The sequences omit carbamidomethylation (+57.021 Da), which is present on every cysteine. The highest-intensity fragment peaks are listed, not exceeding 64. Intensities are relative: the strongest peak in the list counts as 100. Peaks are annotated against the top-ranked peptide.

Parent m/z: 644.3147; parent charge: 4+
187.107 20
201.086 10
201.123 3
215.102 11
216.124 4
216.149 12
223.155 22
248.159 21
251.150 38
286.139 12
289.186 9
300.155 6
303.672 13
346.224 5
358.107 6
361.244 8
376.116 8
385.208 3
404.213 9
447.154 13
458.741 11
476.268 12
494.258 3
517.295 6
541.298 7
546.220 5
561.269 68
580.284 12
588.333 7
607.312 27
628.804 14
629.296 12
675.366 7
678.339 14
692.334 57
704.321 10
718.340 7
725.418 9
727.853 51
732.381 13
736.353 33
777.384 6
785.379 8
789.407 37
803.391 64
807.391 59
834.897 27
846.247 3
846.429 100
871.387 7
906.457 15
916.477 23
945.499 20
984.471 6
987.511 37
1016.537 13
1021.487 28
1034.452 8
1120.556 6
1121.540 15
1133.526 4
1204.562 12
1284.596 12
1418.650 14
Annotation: 248.159: y2 +TK, 361.244: y3 +I, 476.268: y4 +D, 736.353: y6 +EM, 807.391: y7 +A, 906.457: y8 +V, 1021.487: y9 +D, 1120.556: y10 +V, 251.150: b2 +HL, 607.312: b5 +LNE, 1121.540: b9, 561.269: b9++, 1284.596: b10 +Y, 692.334: b11++ +V, 727.853: b12++ +A, 777.384: b13++ +V, 834.897: b14++ +D, 984.471: b17++ +VAE, 718.340: y6-H2O, 346.224: b3-H2O, 223.155: a2, 187.107: internal-VD-CO, 201.086: internal-AE, 215.102: internal-VD, 286.139: internal-AVD, 300.155: internal-VAE, 358.107: internal-EMD-H2O, 376.116: internal-EMD, 385.208: internal-VAVD, 447.154: internal-AEMD
Candidate peptides:
- HLLNERNEDYVAVDVAEMDITK, highly likely
Theoretical neutral mass: 2573.2432 Da | Species: Streptococcus mutans | Measured neutral mass: 2573.230 Da
Apparently also in the isolation window: DFKPDTVIAVGGGSALDAAK, 3+, precursor 644.67. Ions: 289.186: y3, 404.213: y4, 517.295: y5, 588.333: y6, 675.366: y7, 704.321: b6, 789.407: y9, 803.391: b7, 846.429: y10, 916.477: b8, 945.499: y11, 987.511: b9, 1016.537: y12

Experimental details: The sample material stems from Streptococcus mutans serotype C. Sample details: material: cytoplasmic membrane; medium: Terleckyj defined medium; genotype: wild type. Digestion: trypsin. The instrument in this experiment was Q Exactive HF.